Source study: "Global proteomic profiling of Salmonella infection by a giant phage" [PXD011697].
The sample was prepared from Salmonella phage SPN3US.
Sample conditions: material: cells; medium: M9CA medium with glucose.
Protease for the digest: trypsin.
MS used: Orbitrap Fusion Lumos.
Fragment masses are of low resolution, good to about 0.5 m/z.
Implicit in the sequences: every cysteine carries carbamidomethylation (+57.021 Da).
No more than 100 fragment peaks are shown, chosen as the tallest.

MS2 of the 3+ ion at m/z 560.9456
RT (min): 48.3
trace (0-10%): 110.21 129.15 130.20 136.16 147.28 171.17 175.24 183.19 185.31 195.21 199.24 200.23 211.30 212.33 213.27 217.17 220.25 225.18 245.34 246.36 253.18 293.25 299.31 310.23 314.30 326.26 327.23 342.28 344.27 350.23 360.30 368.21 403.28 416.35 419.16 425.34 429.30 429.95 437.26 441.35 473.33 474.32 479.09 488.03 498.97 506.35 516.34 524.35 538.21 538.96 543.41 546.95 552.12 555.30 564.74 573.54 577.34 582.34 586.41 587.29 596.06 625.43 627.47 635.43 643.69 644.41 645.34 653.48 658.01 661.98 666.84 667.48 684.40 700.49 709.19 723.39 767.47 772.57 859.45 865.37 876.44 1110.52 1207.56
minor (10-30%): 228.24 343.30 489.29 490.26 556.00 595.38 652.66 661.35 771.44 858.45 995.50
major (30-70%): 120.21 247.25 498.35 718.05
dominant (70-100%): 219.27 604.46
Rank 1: FVLNPDHSSGHFPAR (99%)
Modified residues: none
Chemical formula: C76H109N23O21
Error: -1.1 ppm
Share of listed intensity explained: 68%
Bond coverage: 12 of 14
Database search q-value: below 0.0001
Neutral mass: 1679.815 Da
Assignments: H immonium at 110.21, F immonium at 120.21, y1 at 175.24, a2 at 219.27, y2-H2O at 228.24, b2 at 247.25, y3-NH3 at 326.26, b3-H2O at 342.28, y3 at 343.30, b3 at 360.30, b7-H2O++ or y11+++ at 403.28, y9-H2O++ at 489.29, y4 or b9-H2O++ at 490.26, y9++ at 498.35, y10++ at 556.00, y11-H2O++ at 595.38, y11++ at 604.46, y5 at 627.47, y12-H2O++ or y12-NH3++ at 652.66, y6 at 684.40, y13++ at 718.05, y14++ at 767.47, y7 at 771.44, y7 13C at 772.57, y8 at 858.45, y8 13C at 859.45, y9 at 995.50, y10 at 1110.52, y11 at 1207.56